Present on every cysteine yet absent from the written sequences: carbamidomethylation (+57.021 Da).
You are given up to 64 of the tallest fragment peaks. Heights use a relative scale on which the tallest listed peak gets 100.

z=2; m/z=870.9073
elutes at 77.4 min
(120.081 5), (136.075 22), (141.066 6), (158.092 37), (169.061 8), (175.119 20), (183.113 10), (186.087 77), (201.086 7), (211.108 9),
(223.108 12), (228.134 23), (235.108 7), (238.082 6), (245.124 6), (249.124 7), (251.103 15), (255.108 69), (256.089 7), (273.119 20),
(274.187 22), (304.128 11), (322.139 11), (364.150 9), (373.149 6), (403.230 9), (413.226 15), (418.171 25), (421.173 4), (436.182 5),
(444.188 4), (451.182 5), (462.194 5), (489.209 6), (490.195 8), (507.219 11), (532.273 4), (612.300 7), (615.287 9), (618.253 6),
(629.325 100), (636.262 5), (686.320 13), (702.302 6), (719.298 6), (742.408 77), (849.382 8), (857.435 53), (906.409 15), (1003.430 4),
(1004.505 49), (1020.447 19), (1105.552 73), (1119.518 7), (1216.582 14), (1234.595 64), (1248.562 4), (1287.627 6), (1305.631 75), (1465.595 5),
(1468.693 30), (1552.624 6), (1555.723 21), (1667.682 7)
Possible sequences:
1) NASYAETFDLPEEVR: near certain
Monoisotopic mass: 1739.8002 Da
Source protein: Phosphatidylinositol transfer protein alpha isoform (GL50803_004197, A8BQI1)
Residues: 127-141
Protein's organism: Giardia intestinalis
Measured neutral mass: 1739.800 Da
Stretches of unproven order: N1-A2
Interpreted peaks:
(120.081 5) = immonium F, (136.075 22) = immonium Y, (141.066 6) = n/a, (158.092 37) = a2, (169.061 8) = b2-NH3, (175.119 20) = y1, (183.113 10) = n/a, (186.087 77) = b2, (201.086 7) = int(AE), (211.108 9) = n/a,
(223.108 12) = int(SY-CO), (228.134 23) = n/a, (235.108 7) = int(YA), (238.082 6) = n/a, (245.124 6) = a3, (249.124 7) = int(TF), (251.103 15) = int(SY), (255.108 69) = b3-H2O, (256.089 7) = n/a, (273.119 20) = b3,
(274.187 22) = y2, (304.128 11) = int(ASY-H2O), (322.139 11) = int(ASY), (364.150 9) = int(YAE), (373.149 6) = n/a, (403.230 9) = y3, (413.226 15) = n/a, (418.171 25) = b4-H2O, (421.173 4) = n/a, (436.182 5) = b4,
(444.188 4) = n/a, (451.182 5) = int(SYAE), (462.194 5) = n/a, (489.209 6) = b5-H2O, (490.195 8) = b5-NH3, (507.219 11) = b5, (532.273 4) = y4, (612.300 7) = y5-NH3, (615.287 9) = n/a, (618.253 6) = b6-H2O,
(629.325 100) = y5, (636.262 5) = b6, (686.320 13) = n/a, (702.302 6) = n/a, (719.298 6) = b7-H2O, (742.408 77) = y6, (849.382 8) = n/a, (857.435 53) = y7, (906.409 15) = n/a, (1003.430 4) = n/a,
(1004.505 49) = y8, (1020.447 19) = n/a, (1105.552 73) = y9, (1119.518 7) = n/a, (1216.582 14) = y10-H2O, (1234.595 64) = y10, (1248.562 4) = n/a, (1287.627 6) = y11-H2O, (1305.631 75) = y11, (1465.595 5) = n/a,
(1468.693 30) = y12, (1552.624 6) = n/a, (1555.723 21) = y13, (1667.682 7) = n/a

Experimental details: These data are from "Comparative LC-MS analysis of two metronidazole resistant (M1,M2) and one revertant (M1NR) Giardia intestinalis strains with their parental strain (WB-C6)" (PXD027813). The material is from Giardia lamblia ATCC 50803. The sample: material: trophozoite cells; medium: TYI-S-33; strain: WB-C6; genotype: parental, metronidazole sensitive. For digestion, trypsin was used. The instrument was Q Exactive Plus, and the fragmentation method was HCD.